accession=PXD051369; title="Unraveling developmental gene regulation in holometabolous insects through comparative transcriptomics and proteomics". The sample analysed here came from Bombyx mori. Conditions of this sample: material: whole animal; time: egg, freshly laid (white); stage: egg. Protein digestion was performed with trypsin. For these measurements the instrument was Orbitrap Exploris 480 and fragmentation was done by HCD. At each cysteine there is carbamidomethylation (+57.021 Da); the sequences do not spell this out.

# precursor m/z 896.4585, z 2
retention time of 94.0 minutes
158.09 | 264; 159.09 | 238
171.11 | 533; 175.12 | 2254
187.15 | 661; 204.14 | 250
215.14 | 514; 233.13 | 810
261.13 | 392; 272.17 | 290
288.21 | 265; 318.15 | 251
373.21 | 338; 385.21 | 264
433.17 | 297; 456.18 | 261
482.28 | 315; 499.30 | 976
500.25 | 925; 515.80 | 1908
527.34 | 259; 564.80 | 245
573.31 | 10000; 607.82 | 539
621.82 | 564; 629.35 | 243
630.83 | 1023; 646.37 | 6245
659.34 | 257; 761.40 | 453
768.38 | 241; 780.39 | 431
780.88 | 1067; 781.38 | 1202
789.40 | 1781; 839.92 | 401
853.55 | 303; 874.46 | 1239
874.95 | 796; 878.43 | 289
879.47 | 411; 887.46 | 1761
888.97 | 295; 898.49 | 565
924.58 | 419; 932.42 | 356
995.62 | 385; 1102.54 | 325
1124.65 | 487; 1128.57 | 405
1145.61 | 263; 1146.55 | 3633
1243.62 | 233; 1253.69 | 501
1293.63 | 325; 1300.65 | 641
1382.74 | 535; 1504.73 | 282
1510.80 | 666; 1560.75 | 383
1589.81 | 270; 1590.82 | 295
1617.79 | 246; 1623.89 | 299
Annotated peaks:
158.09: y(1)-NH3
175.12: y(1)
187.15: a(2)
215.14: b(2)
233.13: int PY-CO
261.13: int PY
288.21: y(2)
318.15: int PYG
433.17: int PYGN(deam)
482.28: y(4)-NH3
499.30: y(4)
515.80: y(8)(2+)
564.80: y(9)-NH3(2+)
573.31: y(9)(2+)
621.82: y(10)-H2O(2+)
629.35: y(5)-NH3
630.83: y(10)(2+)
646.37: y(5)
761.40: y(6)
780.39: y(13)-H2O(2+)
780.88: y(13)-NH3(2+)
781.38: y(13)-NH3(2+) 13C
789.40: y(13)(2+)
839.92: y(14)(2+)
887.46: p-H2O(2+)
1145.61: y(9)
1146.55: b(10)
1243.62: y(10)-NH3
1293.63: b(11)
1300.65: y(11)-NH3
1504.73: b(13)
1560.75: y(13)-NH3
Proposed sequence: LTPYGN(deam)DRLDFPNIR
Reliability: near certain, 99%
Mods: deamidation on N6 | Monoisotopic mass: 1790.8951 Da | Precursor error: +4.1 ppm | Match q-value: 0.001 | Precursor neutral mass: 1790.902 Da | Order taken from the database: P3-G5, R8-L9, P12-N13